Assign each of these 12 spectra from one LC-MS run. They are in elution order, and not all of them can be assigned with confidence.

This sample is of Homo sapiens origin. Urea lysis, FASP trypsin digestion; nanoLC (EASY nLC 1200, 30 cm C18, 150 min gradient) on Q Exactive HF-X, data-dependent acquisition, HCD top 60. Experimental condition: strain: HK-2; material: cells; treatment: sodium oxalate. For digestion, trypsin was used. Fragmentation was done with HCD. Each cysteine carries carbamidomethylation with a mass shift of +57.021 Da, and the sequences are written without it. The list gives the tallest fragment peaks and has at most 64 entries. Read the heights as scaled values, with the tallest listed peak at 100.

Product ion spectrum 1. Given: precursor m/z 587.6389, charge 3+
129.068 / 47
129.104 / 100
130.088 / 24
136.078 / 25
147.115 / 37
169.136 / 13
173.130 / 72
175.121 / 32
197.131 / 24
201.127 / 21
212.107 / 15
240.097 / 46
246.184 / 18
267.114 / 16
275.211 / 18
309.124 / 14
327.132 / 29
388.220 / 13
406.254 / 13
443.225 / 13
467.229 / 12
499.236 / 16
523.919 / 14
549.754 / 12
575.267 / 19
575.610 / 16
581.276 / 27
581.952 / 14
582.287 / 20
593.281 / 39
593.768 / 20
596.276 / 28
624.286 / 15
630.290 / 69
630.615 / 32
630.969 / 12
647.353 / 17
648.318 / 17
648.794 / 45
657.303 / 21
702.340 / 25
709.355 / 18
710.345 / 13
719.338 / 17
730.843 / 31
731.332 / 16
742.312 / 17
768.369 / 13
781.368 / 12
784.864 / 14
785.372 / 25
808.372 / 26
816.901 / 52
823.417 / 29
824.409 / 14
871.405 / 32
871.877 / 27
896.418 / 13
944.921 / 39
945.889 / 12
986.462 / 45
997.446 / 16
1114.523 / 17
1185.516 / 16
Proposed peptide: KPVANHQYNIEYER, near certain
Precursor mass error: +17.4 ppm
From protein: General transcription factor IIF subunit 2 (GTF2F2, P13984)
Location: 154-167
Cleavage: one end was not made by the enzyme
Residues the ladder does not order: V3-H6, Y12-E13
Annotation:
816.901 y13++
986.462 y7
175.121 y1
823.417 y6
596.276 y4
808.372 y13-NH3++
785.372 b13-NH3++
136.078 immonium Y
582.287 p-NH3+++ isotope
709.355 y5
1114.523 y8
581.952 p-NH3+++
768.369 y12++
388.220 b7++
467.229 y3

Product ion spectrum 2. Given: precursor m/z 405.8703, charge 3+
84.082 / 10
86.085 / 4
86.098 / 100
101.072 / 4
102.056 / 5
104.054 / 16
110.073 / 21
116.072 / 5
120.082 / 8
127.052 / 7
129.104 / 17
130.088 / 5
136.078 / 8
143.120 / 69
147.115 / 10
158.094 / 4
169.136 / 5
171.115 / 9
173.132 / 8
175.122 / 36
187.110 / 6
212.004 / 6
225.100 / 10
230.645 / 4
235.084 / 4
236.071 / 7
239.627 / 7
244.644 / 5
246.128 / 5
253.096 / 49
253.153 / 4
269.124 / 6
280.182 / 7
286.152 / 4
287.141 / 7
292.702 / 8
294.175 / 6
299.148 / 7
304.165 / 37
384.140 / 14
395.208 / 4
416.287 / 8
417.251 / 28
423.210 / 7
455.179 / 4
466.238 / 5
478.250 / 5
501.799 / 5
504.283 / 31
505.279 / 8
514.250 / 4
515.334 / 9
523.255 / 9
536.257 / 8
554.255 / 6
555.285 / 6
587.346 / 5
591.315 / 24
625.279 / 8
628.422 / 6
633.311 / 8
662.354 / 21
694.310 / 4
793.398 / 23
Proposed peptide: GLDHMASSIER, near certain
Precursor mass error: +14.5 ppm
From protein: Heterogeneous nuclear ribonucleoprotein M (HNRNPM, P52272)
Location: 461-471
Cleavage: one end was not made by the enzyme
Residues the ladder does not order: G1-L2, D3-H4
Annotation:
86.098 immonium L/I
143.120 a2
253.096 internal DH
304.165 y2
175.122 y1
504.283 y4
417.251 y3
591.315 y5
793.398 y7
662.354 y6
110.073 immonium H
104.054 immonium M
384.140 internal DHM
225.100 internal DH-CO
171.115 b2
523.255 y9++
625.279 b6
423.210 b4
287.141 y2-NH3
554.255 b5
102.056 immonium E
514.250 y9-H2O++
158.094 y1-NH3
694.310 b7-H2O
286.152 y2-H2O
395.208 a4

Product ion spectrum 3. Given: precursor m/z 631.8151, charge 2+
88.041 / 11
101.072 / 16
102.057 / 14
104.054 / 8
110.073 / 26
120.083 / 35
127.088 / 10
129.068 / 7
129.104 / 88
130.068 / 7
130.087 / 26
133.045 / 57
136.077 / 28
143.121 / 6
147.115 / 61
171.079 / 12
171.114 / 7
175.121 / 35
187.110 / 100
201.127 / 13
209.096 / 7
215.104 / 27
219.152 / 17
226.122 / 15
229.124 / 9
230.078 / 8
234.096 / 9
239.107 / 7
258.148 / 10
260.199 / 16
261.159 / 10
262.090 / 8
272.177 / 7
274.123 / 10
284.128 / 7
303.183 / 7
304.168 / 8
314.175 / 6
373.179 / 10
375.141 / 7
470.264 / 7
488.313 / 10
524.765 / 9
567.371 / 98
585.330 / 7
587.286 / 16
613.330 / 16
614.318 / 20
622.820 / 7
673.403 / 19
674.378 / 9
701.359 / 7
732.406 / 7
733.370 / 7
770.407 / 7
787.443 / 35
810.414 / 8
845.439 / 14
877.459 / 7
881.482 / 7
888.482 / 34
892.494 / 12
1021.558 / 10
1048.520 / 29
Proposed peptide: DVCTNGQDLIK, near certain
Precursor mass error: +14.6 ppm
From protein: Spectrin alpha chain, non-erythrocytic 1 (SPTAN1, Q13813)
Location: 1928-1938
Cleavage: one end was not made by the enzyme
Residues the ladder does not order: D1-V2, G6-Q7, D8-L9
Annotation:
187.110 a2
129.104 y1-H2O
147.115 y1
133.045 immonium C(cam)
787.443 y7
888.482 y8
1048.520 y9
215.104 b2
130.087 y1-NH3
673.403 y6
101.072 immonium Q
260.199 y2
88.041 a1
488.313 y4
524.765 y9++
375.141 b3
470.264 internal QDLI
770.407 y7-NH3

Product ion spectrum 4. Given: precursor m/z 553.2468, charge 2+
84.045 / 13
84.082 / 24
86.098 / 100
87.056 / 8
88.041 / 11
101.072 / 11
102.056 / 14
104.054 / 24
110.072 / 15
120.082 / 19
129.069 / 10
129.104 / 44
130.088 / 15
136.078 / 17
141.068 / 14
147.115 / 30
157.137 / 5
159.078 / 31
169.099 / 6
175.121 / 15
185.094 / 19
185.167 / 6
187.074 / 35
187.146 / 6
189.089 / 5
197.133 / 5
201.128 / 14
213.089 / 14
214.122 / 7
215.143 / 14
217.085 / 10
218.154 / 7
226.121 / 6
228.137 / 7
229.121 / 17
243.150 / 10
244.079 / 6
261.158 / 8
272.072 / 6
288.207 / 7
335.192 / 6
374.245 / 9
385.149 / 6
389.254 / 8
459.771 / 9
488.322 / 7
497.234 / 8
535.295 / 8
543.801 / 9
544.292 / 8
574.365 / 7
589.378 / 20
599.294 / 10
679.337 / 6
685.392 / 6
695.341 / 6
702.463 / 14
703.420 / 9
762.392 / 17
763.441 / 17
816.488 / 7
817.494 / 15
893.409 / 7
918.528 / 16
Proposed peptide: DPMYSMYAK, toss-up
Annotation:
129.104 y1-H2O
147.115 y1
84.082 immonium K-NH3
104.054 immonium M
185.094 a2
136.078 immonium Y
130.088 y1-NH3
213.089 b2
88.041 a1
599.294 y5
218.154 y2

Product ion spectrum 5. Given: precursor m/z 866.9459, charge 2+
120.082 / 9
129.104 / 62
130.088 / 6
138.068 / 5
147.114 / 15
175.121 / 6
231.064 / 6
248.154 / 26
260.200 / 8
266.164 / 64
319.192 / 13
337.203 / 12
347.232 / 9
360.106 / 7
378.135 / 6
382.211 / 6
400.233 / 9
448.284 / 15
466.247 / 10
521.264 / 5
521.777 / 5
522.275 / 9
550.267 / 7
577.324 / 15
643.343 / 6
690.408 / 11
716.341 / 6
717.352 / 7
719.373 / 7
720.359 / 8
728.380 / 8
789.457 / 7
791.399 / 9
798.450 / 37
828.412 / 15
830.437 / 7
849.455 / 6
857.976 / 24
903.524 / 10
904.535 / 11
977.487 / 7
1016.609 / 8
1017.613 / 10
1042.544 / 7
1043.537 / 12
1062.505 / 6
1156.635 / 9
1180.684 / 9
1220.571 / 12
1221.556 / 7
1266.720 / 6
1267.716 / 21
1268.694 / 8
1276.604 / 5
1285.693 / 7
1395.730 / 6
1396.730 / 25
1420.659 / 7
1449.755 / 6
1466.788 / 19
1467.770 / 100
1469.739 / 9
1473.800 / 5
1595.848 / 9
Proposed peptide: ALQSINEWAAQTTDGK, very likely
Precursor mass error: +19.9 ppm
From protein: Serpin H1 (SERPINH1, P50454)
Location: 169-184
Cleavage: one end was not made by the enzyme
Residues the ladder does not order: A1-I5, N6-E7, A10-Q11, T12-G15
Annotation:
129.104 y1-H2O
147.114 y1
1220.571 y11
791.399 y8
720.359 y7
977.487 y9
382.211 b4-H2O
130.088 y1-NH3
521.264 y5

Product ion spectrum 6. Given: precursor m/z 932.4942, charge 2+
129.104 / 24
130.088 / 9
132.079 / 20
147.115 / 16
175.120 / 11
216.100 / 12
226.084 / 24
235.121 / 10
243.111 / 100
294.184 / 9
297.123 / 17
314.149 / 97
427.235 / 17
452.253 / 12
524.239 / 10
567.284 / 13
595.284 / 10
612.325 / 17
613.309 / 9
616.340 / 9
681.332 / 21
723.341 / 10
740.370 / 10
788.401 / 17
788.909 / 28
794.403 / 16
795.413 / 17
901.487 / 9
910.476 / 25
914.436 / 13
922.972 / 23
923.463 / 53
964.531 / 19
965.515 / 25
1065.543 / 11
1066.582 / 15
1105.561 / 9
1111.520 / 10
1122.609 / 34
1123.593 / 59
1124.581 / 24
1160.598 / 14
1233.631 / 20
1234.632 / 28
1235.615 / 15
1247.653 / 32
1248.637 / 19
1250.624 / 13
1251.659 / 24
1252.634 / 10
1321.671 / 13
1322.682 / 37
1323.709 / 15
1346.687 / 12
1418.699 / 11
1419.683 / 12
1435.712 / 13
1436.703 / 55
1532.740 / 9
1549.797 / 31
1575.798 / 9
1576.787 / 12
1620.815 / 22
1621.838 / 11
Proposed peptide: not identified

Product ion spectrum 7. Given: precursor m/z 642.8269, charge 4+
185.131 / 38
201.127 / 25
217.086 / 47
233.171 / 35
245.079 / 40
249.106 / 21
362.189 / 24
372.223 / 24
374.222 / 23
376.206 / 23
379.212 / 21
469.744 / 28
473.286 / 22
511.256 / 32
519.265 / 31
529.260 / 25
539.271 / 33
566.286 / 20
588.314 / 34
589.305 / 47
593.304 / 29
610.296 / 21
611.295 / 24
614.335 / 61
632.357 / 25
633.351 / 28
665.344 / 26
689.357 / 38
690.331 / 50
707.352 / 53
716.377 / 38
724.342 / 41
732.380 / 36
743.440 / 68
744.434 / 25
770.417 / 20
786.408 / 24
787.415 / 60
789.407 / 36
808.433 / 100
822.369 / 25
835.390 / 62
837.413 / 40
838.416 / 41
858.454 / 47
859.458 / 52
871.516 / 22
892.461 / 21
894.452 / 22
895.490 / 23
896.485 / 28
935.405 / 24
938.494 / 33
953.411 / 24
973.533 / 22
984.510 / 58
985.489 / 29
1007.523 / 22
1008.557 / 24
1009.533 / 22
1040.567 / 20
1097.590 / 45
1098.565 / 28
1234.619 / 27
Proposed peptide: QHIVNDMN(deam)PGNLHLFINAYNSR, toss-up / QHIVN(deam)DMNPGNLHLFINAYNSR, long shot
The doubt is over which residue is modified.
From protein: Protein NDRG1 (NDRG1, Q92597)
Location: 213-234
Annotation, taking the likeliest candidate:
808.433 y14++
984.510 y8
707.352 b6
690.331 b6-NH3
1097.590 y9
838.416 y7 isotope
724.342 y6
837.413 y7
539.271 y4
1234.619 y10
665.344 y11-H2O++
632.357 internal PGNLHL
953.411 b8
935.405 b8-H2O
362.189 b3-NH3
379.212 b3
610.296 y5

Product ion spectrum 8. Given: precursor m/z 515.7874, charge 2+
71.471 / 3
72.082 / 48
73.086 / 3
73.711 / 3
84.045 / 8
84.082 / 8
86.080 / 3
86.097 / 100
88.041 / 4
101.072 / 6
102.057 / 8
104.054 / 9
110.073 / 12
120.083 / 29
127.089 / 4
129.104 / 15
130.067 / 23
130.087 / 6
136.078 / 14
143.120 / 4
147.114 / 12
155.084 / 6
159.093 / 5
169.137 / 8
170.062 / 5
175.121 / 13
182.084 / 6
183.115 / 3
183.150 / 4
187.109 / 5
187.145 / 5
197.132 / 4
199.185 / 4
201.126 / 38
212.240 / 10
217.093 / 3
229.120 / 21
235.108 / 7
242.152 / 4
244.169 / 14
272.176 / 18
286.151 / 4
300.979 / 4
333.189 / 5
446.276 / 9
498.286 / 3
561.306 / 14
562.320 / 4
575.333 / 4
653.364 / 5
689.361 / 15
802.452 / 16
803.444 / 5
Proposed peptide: DILQDLTGR, near certain
Precursor mass error: +14.3 ppm
From protein: Phospholipid-transporting ATPase ABCA1 (ABCA1, O95477)
Location: 1495-1503
Cleavage: one end was not made by the enzyme
Residues the ladder does not order: D1-I2, T7-G8
Annotation:
86.097 immonium L/I
201.126 a2
229.120 b2
802.452 y7
689.361 y6
561.306 y5
175.121 y1
446.276 y4
84.045 immonium Q-NH3
101.072 immonium Q
333.189 y3
88.041 a1

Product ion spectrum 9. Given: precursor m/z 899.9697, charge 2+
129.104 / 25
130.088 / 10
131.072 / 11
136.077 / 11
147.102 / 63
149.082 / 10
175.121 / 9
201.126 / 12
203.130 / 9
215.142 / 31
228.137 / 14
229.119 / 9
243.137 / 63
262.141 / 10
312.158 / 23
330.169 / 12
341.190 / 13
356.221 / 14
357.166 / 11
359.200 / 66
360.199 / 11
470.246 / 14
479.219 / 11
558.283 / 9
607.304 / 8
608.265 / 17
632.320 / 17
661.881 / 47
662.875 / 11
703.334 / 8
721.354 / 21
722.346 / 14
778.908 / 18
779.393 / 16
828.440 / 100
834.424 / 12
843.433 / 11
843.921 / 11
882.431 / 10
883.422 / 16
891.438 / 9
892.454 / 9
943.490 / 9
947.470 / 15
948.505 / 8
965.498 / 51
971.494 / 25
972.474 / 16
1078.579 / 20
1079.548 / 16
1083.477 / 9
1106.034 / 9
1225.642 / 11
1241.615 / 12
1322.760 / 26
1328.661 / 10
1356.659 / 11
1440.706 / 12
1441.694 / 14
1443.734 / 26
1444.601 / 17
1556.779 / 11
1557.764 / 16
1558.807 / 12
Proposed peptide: IELSDYIHPVCLPDK, near certain
Precursor mass error: +15.4 ppm
From protein: Prothrombin (F2, P00735)
Location: 475-489
Cleavage: one end was not made by the enzyme
Residues the ladder does not order: P9-V10, C11-L12, D14-K15
Annotation:
828.440 y7
359.200 y3
243.137 b2
965.498 y8
215.142 a2
1443.734 y12
129.104 y1-H2O
971.494 b8
312.158 internal ELS-H2O
721.354 b6
1078.579 y9
778.908 y13++
632.320 y5
947.470 y8-H2O
470.246 internal PVCL
722.346 y12++
356.221 b3
341.190 y3-H2O
1241.615 y10
330.169 internal ELS
834.424 b7
1440.706 b12
201.126 internal LS
136.077 immonium Y
479.219 internal LSDY
843.433 y14++
1356.659 y11
1556.779 y13
130.088 y1-NH3
262.141 y2
558.283 b5
943.490 a8
891.438 p-NH3++
703.334 b6-H2O

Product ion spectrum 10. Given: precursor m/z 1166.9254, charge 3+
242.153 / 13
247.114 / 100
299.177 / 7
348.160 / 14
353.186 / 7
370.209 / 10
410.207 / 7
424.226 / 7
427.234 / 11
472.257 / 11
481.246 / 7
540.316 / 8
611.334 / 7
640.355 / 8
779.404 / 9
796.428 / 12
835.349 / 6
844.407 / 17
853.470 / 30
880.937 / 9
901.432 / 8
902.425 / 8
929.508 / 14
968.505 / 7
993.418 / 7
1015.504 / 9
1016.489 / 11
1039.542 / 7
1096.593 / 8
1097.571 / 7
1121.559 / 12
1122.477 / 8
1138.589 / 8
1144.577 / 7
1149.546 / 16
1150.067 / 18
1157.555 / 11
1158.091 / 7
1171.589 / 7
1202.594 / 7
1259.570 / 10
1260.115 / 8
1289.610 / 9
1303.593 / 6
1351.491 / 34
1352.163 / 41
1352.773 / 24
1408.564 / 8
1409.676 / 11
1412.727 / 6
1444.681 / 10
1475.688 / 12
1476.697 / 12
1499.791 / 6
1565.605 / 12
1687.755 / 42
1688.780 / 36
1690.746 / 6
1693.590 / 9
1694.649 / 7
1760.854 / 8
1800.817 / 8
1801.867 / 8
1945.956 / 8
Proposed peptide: not identified

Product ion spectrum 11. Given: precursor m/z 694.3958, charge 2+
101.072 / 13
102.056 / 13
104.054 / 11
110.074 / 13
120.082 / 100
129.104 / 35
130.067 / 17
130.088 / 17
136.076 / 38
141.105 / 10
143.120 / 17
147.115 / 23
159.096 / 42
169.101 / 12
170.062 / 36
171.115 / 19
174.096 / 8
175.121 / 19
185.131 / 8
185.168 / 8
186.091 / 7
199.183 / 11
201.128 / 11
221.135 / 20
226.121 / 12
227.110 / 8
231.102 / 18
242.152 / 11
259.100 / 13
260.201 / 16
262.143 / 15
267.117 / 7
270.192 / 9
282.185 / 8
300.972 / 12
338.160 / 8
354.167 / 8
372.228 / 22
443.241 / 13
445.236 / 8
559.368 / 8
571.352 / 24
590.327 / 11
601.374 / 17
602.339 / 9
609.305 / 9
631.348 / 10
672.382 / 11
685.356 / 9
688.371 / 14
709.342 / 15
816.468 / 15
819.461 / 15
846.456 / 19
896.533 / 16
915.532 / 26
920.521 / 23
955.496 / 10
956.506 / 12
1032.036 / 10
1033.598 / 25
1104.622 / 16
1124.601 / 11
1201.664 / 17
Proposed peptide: WPALTFTPLVDK, near certain
Precursor mass error: +16.1 ppm
From protein: Lysine-specific demethylase 3B (KDM3B, Q7LBC6)
Location: 117-128
Cleavage: one end was not made by the enzyme
Residues the ladder does not order: P8-V10
Annotation:
120.082 immonium F
129.104 y1-H2O
1033.598 y9
571.352 y5
920.521 y8
147.115 y1
1201.664 y11
130.088 y1-NH3
1104.622 y10
819.461 y7
262.143 y2
672.382 y6
631.348 internal PALTFT
282.185 internal PAL

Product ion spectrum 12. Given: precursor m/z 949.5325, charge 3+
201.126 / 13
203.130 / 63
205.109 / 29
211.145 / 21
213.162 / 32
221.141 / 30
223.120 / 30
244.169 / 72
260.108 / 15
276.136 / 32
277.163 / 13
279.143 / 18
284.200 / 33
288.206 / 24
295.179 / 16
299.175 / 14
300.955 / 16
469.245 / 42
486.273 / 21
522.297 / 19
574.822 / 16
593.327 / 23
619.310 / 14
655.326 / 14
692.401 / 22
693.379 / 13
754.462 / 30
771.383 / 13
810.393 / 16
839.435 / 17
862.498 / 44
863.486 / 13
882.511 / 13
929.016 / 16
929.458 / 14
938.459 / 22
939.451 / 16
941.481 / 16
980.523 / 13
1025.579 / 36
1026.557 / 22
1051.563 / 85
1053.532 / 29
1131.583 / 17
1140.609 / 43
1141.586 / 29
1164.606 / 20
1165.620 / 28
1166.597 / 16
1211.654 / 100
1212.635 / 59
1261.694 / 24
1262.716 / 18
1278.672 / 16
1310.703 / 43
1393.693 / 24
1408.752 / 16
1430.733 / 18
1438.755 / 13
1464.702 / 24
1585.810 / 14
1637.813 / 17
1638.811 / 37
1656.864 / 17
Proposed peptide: IVAINKDPEAPIFQVADYGIVADLFK, near certain
Precursor mass error: +17.2 ppm
From protein: Electron transfer flavoprotein subunit alpha, mitochondrial (ETFA, P13804)
Location: 296-321
Cleavage: one end was not made by the enzyme
Residues the ladder does not order: I1-V2, I4-E9, G19-I20, D23-K26
Annotation:
1211.654 y11
1051.563 b10
862.498 y8
1310.703 y12
1140.609 y10
1025.579 y9
284.200 b3
213.162 b2
1261.694 b12
593.327 y5
692.401 y6
486.273 internal PIFQ
522.297 y4
1131.583 b11-NH3
574.822 b11++
1585.810 y14
299.175 internal AIN
1438.755 y13
980.523 b9